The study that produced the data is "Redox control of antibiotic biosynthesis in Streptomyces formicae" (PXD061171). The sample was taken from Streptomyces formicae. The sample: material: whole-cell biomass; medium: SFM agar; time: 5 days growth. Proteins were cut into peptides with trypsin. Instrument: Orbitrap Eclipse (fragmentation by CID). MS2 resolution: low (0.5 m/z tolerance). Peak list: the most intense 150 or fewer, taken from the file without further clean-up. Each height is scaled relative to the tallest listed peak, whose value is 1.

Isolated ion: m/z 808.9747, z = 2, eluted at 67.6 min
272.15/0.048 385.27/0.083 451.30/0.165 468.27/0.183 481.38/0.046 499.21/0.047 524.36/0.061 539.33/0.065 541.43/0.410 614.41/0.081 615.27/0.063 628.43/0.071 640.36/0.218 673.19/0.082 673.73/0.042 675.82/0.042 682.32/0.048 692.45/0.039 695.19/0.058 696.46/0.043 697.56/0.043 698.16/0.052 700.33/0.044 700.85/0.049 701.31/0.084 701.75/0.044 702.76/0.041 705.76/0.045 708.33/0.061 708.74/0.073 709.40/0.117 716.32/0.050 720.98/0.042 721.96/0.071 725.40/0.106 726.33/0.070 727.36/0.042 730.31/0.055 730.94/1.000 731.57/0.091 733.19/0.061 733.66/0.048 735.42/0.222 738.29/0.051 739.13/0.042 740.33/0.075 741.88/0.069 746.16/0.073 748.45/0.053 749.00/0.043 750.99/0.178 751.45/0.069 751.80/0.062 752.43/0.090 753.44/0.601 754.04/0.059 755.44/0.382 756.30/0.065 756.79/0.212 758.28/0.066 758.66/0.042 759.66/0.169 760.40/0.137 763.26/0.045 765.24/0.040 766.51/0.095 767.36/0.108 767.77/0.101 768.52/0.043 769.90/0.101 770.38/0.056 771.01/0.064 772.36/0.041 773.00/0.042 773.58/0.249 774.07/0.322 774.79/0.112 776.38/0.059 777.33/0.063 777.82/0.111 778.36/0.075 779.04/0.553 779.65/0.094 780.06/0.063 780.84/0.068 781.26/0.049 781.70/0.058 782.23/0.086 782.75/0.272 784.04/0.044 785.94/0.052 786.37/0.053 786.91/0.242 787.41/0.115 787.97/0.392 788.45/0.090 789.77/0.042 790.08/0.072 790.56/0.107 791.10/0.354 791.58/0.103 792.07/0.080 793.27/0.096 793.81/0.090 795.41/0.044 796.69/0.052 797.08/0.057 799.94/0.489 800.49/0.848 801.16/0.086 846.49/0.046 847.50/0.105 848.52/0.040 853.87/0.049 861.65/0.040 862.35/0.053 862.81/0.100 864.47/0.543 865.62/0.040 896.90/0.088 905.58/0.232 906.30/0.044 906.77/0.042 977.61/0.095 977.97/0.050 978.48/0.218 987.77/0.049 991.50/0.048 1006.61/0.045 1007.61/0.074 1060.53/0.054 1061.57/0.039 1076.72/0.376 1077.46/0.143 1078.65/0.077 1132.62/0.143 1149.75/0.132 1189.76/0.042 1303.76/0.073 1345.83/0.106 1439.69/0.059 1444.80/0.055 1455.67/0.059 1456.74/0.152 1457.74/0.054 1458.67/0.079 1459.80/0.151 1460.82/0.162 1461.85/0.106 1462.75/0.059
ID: [TMTpro]-YATIPPELRPR
ID confidence: toss-up, 50%
Competing matches: [TMTpro]-YATLPPELRPR, toss-up, 50%
Mass alone cannot separate the I and L versions.
Matched peaks (top candidate):
272.15	y_2 +PR
541.43	y_4 +LR
767.36	y_6 +PE
864.47	y_7 +P
977.61	y_8 +I
1149.75	y_10 +AT
468.27	b_1 +[TMTpro]-Y
539.33	b_2 +A
640.36	b_3 +T
753.44	b_4 +I
1076.72	b_7 +PPE
1189.76	b_8 +L
1345.83	b_9 +R
524.36	y_4-NH3
846.49	y_7-H2O
847.50	y_7-NH3
1132.62	y_10-NH3
735.42	b_4-H2O
725.40	a_4
799.94	parent-H2O++
848.52	y_7-NH3 iso1
865.62	y_7 iso1